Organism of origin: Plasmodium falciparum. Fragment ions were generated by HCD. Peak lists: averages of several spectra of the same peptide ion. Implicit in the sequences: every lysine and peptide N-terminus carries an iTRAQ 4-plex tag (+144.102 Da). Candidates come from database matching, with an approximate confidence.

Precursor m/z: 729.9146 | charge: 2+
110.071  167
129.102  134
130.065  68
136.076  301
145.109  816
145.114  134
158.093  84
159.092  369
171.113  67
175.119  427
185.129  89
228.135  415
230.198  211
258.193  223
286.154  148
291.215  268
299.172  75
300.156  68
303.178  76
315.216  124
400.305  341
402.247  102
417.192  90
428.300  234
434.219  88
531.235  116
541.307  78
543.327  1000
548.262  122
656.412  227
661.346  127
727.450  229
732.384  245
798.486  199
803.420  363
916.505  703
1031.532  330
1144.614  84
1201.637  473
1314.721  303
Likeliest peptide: IGLDLAALNMQR
Match confidence: 99%
Formula: C60[13C]3H111N18[15N]O18S; Monoisotopic mass: 1457.8146 Da; Explained intensity: 80%
Fragment assignments: tag ion = 145.109 | y(1)-NH3 = 158.093 | int. GL = 171.113 | y(1) = 175.119 | int. LA = 185.129 | int. LN = 228.135 | a(1) = 230.198 | b(1) = 258.193 | y(2)-NH3 = 286.154 | int. ALN = 299.172 | int. DLA = 300.156 | y(2) = 303.178 | b(2) = 315.216 | a(3) = 400.305 | y(3)-NH3 = 417.192 | b(3) = 428.300 | y(3) = 434.219 | y(4)-NH3 = 531.235 | b(4) = 543.327 | y(4) = 548.262 | b(5) = 656.412 | y(5) = 661.346 | b(6) = 727.450 | y(6) = 732.384 | b(7) = 798.486 | y(7) = 803.420 | y(8) = 916.505 | y(9) = 1031.532 | y(10) = 1144.614 | y(11) = 1201.637